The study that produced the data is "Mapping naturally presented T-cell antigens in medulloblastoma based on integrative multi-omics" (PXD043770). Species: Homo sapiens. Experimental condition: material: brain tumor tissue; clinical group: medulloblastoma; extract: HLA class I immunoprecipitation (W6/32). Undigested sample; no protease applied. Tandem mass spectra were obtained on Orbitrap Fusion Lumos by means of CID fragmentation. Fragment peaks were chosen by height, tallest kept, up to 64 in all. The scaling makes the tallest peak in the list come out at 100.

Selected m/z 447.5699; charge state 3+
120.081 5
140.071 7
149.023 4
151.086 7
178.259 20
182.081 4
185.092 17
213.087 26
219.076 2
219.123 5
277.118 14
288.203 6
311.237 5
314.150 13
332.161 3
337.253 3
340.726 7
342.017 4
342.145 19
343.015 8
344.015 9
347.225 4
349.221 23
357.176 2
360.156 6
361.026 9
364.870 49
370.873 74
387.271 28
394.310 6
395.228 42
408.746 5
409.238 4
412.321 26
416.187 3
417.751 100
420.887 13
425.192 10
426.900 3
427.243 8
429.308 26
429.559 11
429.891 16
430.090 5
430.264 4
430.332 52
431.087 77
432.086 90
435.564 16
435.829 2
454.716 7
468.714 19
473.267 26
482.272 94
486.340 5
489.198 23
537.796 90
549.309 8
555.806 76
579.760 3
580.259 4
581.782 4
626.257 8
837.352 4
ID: ETFEHPNVVRL
Conf.: 99%
Other possibilities: none found
Formula: C60H93N17O18
Intensity explained: 42%
Bonds covered: 7 of 10
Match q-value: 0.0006
Source protein: Cyclin-dependent kinase 6 (CDK6, Q00534)
Location: 69-79
Measured neutral mass: 1339.688 Da
Residues the ladder does not order: E1-T2, P6-N7, R10-L11
Fragment annotation:
  288.203 y2 +RL
  387.271 y3 +V
  486.340 y4 +V
  349.221 y6^2+ +PN
  417.751 y7^2+ +H
  482.272 y8^2+ +E
  555.806 y9^2+ +F
  370.873 y9^3+
  409.238 y7-17^2+
  473.267 y8-18^2+
  213.087 b2-18
  360.156 b3-18
  489.198 b4-18
  626.257 b5-18
  837.352 b7-18
  468.714 b8-18^2+
  120.081 imm F